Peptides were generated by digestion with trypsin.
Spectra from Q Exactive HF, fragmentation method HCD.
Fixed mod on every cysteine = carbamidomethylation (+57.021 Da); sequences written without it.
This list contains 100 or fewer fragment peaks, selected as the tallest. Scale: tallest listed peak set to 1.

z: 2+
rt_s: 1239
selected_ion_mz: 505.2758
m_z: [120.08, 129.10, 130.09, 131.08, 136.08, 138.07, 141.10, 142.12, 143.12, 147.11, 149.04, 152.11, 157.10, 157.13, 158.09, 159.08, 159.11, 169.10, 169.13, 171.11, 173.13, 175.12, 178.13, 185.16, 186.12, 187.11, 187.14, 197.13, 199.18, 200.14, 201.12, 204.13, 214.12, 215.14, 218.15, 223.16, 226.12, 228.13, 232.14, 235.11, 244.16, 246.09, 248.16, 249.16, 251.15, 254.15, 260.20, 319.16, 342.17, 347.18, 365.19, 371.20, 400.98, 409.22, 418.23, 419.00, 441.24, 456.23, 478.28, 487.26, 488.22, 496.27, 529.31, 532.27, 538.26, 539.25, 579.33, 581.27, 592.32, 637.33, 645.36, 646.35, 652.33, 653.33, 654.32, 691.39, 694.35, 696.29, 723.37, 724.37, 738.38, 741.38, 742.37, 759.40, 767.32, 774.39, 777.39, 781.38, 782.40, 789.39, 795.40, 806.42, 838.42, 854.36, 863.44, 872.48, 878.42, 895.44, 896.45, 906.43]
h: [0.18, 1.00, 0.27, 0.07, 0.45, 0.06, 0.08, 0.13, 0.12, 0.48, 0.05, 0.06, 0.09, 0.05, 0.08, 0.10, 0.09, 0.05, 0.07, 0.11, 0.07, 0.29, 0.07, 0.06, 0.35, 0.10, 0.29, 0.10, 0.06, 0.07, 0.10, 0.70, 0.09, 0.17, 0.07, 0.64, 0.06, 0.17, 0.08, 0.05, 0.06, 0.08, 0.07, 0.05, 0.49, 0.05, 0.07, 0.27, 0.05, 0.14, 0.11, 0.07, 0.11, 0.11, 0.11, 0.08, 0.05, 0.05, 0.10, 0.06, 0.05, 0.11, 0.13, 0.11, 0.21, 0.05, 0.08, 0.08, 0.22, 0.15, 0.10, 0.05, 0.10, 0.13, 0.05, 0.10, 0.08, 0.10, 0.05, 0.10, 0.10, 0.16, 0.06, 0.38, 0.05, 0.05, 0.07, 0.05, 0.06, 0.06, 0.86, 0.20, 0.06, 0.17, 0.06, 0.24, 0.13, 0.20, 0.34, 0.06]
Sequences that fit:
1) HLNINVN[Deamidated]GK - weak, 50%
2) HLNLNVN[Deamidated]GK - weak, 50%
Mass alone cannot separate the I and L versions.
Precursor neutral mass: 1008.537 Da
Ions assigned (top candidate): 129.10 (y1-H2O), 130.09 (y1-NH3), 147.11 (y1), 186.12 (y2-H2O), 187.11 (y2-NH3), 204.13 (y2), 223.16 (a2), 251.15 (b2), 319.16 (y3), 342.17 (NIN internal), 347.18 (b3-H2O), 365.19 (b3), 418.23 (y4), 478.28 (b4), 496.27 (prec-H2O 2+), 532.27 (y5), 592.32 (b5), 645.36 (y6), 691.39 (b6), 742.37 (y7-NH3), 759.40 (y7), 789.39 (b7-NH3), 806.42 (b7), 863.44 (b8), 872.48 (y8)